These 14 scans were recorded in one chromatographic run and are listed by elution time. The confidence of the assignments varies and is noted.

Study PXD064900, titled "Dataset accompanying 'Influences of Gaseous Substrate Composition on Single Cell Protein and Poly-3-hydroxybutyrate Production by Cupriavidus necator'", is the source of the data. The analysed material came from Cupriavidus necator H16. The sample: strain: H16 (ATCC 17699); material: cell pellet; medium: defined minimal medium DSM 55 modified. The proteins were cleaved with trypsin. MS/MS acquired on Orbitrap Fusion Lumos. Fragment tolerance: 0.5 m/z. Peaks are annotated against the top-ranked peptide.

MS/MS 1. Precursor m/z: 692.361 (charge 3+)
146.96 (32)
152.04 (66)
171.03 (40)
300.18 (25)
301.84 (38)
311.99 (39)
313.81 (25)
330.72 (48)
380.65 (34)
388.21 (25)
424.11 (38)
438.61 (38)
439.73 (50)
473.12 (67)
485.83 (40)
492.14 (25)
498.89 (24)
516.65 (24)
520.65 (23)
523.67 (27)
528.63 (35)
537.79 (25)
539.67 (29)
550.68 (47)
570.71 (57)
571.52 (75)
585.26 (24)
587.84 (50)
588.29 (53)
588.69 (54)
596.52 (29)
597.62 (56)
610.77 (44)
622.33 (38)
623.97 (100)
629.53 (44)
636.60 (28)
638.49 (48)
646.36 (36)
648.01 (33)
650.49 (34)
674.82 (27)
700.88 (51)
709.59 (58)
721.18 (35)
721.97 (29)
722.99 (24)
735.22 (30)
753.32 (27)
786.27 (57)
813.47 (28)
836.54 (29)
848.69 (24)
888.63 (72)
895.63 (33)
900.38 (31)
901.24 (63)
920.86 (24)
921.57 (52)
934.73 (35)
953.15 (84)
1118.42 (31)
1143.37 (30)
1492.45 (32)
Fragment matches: 146.96: y1; 388.21: y3; 588.29: y5; 735.22: y6; 587.84: y10²⁺; 753.32: y13²⁺; 888.63: y16²⁺; 953.15: y17²⁺; 171.03: b2; 300.18: b3; 786.27: b8; 636.60: y11-H2O²⁺ or y11-NH3²⁺; 901.24: b9 or b17²⁺
Match: AVEAAKTDDPDKVM(+15.99)AELKK 0.99
Chemical formula: C88H151N23O32S
Residues whose order the peaks leave open: A1-V2, A4-K6, T7-D8, P10-V13, A15-E16, L17-K18

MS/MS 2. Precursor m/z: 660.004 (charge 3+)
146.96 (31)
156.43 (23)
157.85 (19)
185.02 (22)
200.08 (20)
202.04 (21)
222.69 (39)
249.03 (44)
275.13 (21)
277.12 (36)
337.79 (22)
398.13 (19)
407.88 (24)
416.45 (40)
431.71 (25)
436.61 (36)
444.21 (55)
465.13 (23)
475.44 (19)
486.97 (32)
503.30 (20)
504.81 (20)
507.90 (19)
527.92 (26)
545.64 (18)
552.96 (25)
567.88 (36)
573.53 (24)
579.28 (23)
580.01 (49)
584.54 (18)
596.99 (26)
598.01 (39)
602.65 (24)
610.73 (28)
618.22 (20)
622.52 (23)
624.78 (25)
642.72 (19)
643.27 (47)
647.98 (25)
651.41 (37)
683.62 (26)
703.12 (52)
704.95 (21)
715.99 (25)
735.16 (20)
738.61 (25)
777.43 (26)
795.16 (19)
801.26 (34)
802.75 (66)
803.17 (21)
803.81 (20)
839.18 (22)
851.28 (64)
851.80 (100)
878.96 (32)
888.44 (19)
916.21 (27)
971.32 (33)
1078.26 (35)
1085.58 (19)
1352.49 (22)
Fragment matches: 444.21: y3; 222.69: y3²⁺; 545.64: y10²⁺; 602.65: y11²⁺; 703.12: y13²⁺; 802.75: y16²⁺; 851.80: y17²⁺; 622.52: y18³⁺; 277.12: b2; 337.79: b7²⁺; 610.73: b13²⁺; 249.03: a2
Match: LYPAGATTNSDAGVTDIRR 0.90
Chemical formula: C83H136N26O30
Residues whose order the peaks leave open: A4-A6, S10-G13, V14-D16, I17-R19

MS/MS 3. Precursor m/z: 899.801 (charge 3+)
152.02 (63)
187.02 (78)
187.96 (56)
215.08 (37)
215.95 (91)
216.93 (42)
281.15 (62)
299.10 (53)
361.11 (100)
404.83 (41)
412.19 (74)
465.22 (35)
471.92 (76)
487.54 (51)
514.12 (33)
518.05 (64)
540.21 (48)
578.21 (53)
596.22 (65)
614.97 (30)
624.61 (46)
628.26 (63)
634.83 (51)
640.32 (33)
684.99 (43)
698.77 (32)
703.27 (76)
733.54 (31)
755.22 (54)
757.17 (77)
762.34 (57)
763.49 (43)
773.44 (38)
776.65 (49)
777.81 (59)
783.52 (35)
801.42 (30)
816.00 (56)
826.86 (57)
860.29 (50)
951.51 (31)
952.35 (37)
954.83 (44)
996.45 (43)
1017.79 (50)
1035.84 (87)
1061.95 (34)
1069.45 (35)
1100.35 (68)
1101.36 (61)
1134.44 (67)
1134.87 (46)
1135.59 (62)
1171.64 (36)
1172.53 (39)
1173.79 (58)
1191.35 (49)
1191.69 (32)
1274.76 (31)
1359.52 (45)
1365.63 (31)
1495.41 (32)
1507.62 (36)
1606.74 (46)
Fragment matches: 361.11: y3; 1100.35: y10; 1359.52: y13; 1134.44: y21²⁺; 1191.35: y22²⁺; 215.95: b2; 596.22: b11²⁺; 628.26: y6 or b6; 1035.84: b19²⁺ or y19²⁺
Match: NTTIPTKHAQVFSTADDNQPAVTIK 0.90
Chemical formula: C117H189N33O40
Residues whose order the peaks leave open: N1-T2, P5-V11, S13-A15, D16-V22, T23-K25

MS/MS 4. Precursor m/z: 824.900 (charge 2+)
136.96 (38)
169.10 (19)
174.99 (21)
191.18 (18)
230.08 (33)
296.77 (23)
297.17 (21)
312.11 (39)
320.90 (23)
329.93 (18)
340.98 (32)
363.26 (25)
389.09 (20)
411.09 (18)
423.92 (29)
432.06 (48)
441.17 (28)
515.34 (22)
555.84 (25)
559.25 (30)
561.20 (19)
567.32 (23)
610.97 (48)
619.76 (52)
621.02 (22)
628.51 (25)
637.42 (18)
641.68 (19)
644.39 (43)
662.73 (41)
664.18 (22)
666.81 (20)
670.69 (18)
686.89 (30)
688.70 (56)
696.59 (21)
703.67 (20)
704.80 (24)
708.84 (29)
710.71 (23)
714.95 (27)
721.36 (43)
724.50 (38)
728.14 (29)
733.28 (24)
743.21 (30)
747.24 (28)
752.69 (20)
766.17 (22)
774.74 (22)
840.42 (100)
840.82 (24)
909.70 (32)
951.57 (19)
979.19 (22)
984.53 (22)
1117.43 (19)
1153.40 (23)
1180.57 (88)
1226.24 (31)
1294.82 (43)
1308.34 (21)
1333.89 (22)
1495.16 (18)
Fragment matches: 174.99: y1; 432.06: y4; 644.39: y6; 743.21: y7; 840.42: y8; 1180.57: y11; 1294.82: y12; 951.57: y9-NH3; 664.18: b6-NH3; 441.17: a4
Match: (-17.03)-QNENPDQPVVIAADR 0.99
Chemical formula: C69H109N21O26
Residues whose order the peaks leave open: Q1-E3, P5-Q7, V10-I11, A12-D14

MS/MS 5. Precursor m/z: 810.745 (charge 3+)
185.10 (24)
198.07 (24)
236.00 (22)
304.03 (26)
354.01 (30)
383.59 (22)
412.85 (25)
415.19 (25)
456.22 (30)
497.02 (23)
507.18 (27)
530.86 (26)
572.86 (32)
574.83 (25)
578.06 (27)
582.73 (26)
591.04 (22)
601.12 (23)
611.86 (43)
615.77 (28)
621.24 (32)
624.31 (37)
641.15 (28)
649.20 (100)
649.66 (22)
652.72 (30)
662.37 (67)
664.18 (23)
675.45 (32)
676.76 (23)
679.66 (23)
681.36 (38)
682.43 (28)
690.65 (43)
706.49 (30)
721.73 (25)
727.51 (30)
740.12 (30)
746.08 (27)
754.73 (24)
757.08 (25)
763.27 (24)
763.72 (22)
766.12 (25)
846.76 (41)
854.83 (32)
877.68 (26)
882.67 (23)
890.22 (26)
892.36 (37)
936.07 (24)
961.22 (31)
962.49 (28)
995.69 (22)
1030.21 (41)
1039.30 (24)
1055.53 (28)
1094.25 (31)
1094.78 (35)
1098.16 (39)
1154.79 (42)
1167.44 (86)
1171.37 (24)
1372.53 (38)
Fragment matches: 507.18: y4; 578.06: y5; 649.20: y6; 890.22: y8; 854.83: y16²⁺; 1039.30: y20²⁺; 1167.44: y22²⁺; 354.01: b3; 624.31: b6; 962.49: b19²⁺; 304.03: y2-H2O; 763.27: b8-NH3; 198.07: a2
Match: PQQQAAVGPDKAYADQLAAGQFR 0.90
Chemical formula: C106H164N32O34
Residues whose order the peaks leave open: Q4-A6, G8-D15, Q16-L17, G20-R23

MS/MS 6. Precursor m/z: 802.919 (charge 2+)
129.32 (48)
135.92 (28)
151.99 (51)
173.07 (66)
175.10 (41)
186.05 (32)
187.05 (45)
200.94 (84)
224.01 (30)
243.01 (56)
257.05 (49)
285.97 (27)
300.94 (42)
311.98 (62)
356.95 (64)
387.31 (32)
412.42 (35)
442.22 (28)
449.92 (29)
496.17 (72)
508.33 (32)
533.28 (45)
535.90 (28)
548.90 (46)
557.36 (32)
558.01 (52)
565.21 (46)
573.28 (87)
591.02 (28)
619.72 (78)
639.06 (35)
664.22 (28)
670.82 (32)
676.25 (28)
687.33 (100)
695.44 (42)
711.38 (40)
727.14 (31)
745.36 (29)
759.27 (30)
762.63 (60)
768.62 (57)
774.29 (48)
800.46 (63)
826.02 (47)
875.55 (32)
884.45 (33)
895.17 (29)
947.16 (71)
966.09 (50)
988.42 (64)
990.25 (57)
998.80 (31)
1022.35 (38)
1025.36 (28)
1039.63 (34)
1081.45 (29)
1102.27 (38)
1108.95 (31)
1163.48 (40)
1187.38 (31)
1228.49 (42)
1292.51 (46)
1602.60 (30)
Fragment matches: 175.10: y1; 387.31: y3; 573.28: y5; 687.33: y6; 800.46: y7; 759.27: y13²⁺; 200.94: b2; 557.36: b5; 173.07: a2
Match: SIIENTM(+15.99)LNGEVIR 0.99
Chemical formula: C67H117N19O24S
Residues whose order the peaks leave open: I3-N5, T6-M7, G10-E11, V12-I13

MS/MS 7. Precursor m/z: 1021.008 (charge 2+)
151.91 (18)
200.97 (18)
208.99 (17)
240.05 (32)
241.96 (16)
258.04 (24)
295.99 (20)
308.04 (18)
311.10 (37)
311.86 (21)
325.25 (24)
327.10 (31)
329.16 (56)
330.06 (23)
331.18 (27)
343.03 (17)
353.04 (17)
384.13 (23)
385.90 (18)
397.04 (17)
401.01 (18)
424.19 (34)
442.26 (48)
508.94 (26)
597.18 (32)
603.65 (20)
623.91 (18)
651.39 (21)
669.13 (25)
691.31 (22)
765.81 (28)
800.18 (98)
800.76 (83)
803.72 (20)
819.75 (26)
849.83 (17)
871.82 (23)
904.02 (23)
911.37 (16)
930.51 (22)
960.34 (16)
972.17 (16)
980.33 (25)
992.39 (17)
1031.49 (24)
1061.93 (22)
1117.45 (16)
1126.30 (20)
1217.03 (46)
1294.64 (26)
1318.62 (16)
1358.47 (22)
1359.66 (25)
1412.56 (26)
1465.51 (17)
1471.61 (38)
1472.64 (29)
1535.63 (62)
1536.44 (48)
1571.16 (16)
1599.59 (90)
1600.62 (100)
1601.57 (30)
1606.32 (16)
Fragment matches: 331.18: y3; 691.31: y6; 1358.47: y12; 1599.59: y15; 800.18: y15²⁺; 442.26: b5; 353.04: b4-H2O; 424.19: b5-H2O; 241.96: a3; 1600.62: y15 13C
Match: IGVTAPGSSTNM(+15.99)M(+15.99)ANFVLAK 0.80 or none of these 0.20

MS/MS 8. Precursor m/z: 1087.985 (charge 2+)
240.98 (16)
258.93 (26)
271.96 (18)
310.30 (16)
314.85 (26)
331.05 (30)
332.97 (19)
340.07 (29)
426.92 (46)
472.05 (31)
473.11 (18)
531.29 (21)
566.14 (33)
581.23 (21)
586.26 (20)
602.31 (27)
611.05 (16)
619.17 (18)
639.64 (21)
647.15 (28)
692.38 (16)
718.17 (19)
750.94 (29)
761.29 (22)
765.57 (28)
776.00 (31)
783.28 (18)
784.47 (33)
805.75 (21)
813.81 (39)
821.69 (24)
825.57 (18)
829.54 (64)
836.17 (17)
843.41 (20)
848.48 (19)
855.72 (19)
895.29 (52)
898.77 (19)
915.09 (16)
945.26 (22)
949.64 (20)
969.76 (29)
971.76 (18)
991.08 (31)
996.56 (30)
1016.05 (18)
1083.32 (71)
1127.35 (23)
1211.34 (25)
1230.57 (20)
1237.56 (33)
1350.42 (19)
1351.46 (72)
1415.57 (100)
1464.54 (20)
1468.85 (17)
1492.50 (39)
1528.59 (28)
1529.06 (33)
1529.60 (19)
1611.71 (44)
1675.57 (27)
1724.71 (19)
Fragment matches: 566.14: y4; 895.29: y8; 996.56: y9; 1083.32: y10; 1230.57: y11; 1415.57: y13; 1528.59: y14; 1675.57: y15; 271.96: b3; 647.15: b6; 945.26: b9; 1724.71: b17; 472.05: a5; 619.17: a6
Match: AAEEVFLNAM(+15.99)STGASNDFER 0.99
Chemical formula: C91H139N25O35S
Residues whose order the peaks leave open: A1-E3, E4-V5, N8-A9, G13-N16, F18-R20

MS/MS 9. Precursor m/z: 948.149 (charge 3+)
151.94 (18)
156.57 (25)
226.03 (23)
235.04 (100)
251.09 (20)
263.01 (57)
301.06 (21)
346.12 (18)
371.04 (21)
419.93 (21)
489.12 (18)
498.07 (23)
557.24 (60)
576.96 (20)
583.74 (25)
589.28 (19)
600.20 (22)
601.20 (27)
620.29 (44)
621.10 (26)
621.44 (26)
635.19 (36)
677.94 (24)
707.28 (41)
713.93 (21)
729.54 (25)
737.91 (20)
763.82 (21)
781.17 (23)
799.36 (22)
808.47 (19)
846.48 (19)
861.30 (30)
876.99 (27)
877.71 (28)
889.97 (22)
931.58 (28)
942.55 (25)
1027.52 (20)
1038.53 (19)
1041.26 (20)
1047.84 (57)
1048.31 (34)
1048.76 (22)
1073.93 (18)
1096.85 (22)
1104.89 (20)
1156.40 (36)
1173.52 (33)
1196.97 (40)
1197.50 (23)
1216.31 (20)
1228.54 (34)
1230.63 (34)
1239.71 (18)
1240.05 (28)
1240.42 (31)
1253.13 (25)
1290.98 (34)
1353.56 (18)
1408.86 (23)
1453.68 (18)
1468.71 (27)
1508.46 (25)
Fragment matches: 489.12: y4; 1468.71: y12; 1047.84: y19²⁺; 1104.89: y20²⁺; 1196.97: y22²⁺; 1240.42: y23²⁺; 1290.98: y24²⁺; 263.01: b2; 635.19: b6; 808.47: b16²⁺; 846.48: y7-H2O; 346.12: b3-H2O; 1228.54: b12-H2O; 235.04: a2; 799.36: y14²⁺ or b16-H2O²⁺
Match: YVTSPSIAGNKQGAIQTM(+15.99)DYLVDQVK 0.90
Chemical formula: C124H200N32O42S
Residues whose order the peaks leave open: Y1-V2, P5-S6, A8-A14, I15-Q16, T17-V22, D23-K26

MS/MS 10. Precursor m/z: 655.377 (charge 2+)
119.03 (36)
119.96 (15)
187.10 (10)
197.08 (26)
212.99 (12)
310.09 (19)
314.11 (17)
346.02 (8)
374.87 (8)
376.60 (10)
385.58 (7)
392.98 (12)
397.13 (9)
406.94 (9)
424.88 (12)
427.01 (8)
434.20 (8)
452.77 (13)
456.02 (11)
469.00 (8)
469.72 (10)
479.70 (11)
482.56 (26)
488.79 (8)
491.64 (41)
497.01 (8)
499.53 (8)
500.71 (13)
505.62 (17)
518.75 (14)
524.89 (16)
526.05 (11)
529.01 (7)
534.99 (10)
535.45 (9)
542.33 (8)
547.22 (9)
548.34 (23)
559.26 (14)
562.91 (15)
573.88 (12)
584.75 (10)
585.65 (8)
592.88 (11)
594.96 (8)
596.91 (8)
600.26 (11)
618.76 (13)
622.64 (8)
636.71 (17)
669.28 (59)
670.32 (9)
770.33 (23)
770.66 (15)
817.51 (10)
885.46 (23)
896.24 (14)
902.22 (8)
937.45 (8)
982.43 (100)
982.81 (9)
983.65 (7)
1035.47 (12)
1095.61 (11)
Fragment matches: 669.28: y7; 770.33: y8; 385.58: y8²⁺; 885.46: y9; 982.43: y10; 491.64: y10²⁺; 1095.61: y11; 548.34: y11²⁺; 197.08: b2-H2O; 310.09: b3-H2O; 187.10: a2; 397.13: a4; 670.32: y7 13C
Match: LTLPDTPAALAAR 0.90
Chemical formula: C58H100N16O18
Residues whose order the peaks leave open: L1-T2, P7-R13

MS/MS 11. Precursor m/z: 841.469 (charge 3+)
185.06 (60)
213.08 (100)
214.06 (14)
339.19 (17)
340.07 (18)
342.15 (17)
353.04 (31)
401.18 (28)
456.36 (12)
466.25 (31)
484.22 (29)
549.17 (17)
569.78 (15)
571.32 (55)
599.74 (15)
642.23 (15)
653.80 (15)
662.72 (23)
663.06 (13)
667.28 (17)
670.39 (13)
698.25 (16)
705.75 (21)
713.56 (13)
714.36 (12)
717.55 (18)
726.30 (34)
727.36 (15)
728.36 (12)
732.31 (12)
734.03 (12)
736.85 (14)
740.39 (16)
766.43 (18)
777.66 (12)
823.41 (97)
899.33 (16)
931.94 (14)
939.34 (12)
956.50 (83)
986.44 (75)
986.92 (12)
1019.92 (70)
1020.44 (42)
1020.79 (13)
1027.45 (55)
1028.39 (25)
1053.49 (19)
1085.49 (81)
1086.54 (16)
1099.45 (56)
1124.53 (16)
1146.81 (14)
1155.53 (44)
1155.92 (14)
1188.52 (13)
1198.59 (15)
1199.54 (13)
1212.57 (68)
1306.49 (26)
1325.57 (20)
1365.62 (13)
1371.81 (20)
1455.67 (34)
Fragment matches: 667.28: y6; 766.43: y7; 986.44: y9; 1085.49: y10; 1198.59: y11; 599.74: y11²⁺; 1019.92: y20²⁺; 1099.45: y22²⁺; 1155.53: y23²⁺; 1212.57: y24²⁺; 213.08: b2; 484.22: b5; 662.72: b14²⁺; 1188.52: b24²⁺; 342.15: y3-NH3; 466.25: b5-H2O; 653.80: b14-H2O²⁺; 185.06: a2; 823.41: y8 or b9; 1086.54: y10 13C; 1199.54: y11 13C
Match: VIISAPGGKDVDATIVYGVNHGVLK 0.90
Chemical formula: C114H188N30O34
Residues whose order the peaks leave open: S4-A5, P6-T14, Y17-G18, N20-L24

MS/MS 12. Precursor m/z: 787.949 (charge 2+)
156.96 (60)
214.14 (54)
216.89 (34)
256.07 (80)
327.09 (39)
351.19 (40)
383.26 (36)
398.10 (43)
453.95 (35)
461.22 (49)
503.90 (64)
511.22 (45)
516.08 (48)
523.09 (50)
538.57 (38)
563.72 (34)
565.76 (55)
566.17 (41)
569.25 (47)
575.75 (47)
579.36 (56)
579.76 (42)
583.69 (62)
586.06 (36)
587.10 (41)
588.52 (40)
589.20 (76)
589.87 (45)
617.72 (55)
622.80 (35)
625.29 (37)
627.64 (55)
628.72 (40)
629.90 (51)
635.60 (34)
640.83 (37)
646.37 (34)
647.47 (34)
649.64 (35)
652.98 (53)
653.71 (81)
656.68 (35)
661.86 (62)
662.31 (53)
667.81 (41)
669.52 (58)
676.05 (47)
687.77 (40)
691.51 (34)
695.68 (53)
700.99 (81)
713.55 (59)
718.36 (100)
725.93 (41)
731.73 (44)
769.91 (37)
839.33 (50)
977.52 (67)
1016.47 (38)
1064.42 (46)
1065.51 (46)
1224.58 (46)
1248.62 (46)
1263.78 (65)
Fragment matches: 351.19: y3; 977.52: y8; 1064.42: y9; 1248.62: y11; 256.07: b3; 327.09: b4; 398.10: b5; 511.22: b6; 839.33: b9; 1224.58: b12; 461.22: y4-H2O; 156.96: a2; 589.20: y5-H2O or y10²⁺
Match: ALAAALSQIEKQFGK 0.99
Chemical formula: C71H119N19O21
Residues whose order the peaks leave open: A1-A3, Q8-I9, E10-Q12, F13-K15

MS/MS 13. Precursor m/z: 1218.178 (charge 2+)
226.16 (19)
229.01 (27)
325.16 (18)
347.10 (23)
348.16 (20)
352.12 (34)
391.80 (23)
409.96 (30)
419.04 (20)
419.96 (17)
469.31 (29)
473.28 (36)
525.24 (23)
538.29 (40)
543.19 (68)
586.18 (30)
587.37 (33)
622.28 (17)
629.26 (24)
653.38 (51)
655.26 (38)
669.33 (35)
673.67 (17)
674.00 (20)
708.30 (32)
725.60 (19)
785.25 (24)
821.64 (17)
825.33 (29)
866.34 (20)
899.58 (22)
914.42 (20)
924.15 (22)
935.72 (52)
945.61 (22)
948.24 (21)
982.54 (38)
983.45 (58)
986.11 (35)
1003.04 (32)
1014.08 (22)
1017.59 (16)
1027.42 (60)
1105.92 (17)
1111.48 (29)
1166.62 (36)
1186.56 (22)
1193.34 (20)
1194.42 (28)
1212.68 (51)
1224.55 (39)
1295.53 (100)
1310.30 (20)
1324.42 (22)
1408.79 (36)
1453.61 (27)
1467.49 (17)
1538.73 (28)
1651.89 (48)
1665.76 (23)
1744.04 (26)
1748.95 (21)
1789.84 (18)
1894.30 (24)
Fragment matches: 347.10: y3; 543.19: y5; 983.45: y10; 1111.48: y11; 1224.55: y12; 1295.53: y13; 1408.79: y14; 586.18: b6; 785.25: b8; 914.42: b9; 1027.42: b10; 1665.76: b17; 525.24: y5-H2O; 325.16: b4-H2O; 629.26: a7
Match: ALSAKDAQELLAIQAAAVQPVAEK 0.90
Chemical formula: C107H183N29O35
Residues whose order the peaks leave open: A1-D6, A7-Q8, V18-Q19, P20-V21, A22-K24

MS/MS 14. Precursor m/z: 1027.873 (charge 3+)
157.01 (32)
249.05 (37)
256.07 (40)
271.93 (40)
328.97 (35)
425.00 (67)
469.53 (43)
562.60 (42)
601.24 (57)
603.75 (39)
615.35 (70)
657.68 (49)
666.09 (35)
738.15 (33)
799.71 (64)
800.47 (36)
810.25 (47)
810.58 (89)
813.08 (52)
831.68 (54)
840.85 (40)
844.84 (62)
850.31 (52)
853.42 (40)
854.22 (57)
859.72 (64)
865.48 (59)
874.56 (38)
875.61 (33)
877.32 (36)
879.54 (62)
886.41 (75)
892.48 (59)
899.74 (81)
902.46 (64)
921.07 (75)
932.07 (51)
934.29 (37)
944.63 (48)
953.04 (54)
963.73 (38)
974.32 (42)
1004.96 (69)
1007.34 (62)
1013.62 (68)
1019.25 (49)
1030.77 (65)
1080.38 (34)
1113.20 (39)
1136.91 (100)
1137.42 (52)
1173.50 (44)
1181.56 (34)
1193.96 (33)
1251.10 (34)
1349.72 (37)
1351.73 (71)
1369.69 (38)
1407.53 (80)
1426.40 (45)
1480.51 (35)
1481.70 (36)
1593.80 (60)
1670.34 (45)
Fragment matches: 601.24: y6; 562.60: y17³⁺; 1030.77: y21²⁺; 1080.38: y22²⁺; 810.58: b9; 850.31: b18²⁺; 921.07: b20²⁺; 1136.91: y23²⁺ or b12
Match: ALAAQGANIIVNGFGDADAAKAEIAQAGQGIR 0.90
Chemical formula: C132H217N41O44
Residues whose order the peaks leave open: A1-I9, N12-G15, D16-D18, K21-Q26, A27-R32